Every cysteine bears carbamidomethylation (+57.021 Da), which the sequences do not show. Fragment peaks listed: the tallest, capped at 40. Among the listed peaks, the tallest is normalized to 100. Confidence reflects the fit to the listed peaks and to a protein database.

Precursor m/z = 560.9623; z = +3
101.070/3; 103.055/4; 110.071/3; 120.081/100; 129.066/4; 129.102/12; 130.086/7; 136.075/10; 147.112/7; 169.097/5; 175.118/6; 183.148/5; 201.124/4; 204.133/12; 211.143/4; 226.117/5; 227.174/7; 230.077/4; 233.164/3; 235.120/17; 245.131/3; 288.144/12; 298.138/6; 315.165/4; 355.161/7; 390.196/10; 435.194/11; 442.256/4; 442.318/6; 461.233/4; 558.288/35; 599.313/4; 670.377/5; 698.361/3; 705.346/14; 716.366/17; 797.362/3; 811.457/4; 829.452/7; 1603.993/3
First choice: HPAEPIALFFPAGEGK, probability 0.99
Monoisotopic mass: 1679.8671 Da | Mass error: -1.2 ppm | Share of listed intensity explained: 82% | Bonds covered: 10 of 15 | Neutral mass: 1679.865 Da | Residues the ladder does not order: H1-P2, A3-E4, P5-A7, G13-E14
Peak annotations:
ion	m/z
Imm-F	120.08
y6	558.29
b2	235.12
b7	716.37
y7	705.35
b3-18	288.14
y1-18	129.10
y2	204.13
b4	435.19
y4	390.20
y1	147.11
b8	829.45
y1-17	130.09
int. PAGE	355.16
int. PAE	298.14
int. PA	169.10
int. PI-28	183.15
int. PAG	226.12
y5	461.23
y3-18	315.17
int. PI	211.14
int. AG	129.07
Imm-H	110.07
int. AG-28	101.07
b7-18	698.36

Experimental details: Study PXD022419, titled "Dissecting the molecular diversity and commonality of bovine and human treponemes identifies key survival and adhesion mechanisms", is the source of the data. Sample details: material: cell pellet. For digestion, trypsin was used. Acquisition instrument: Q Exactive.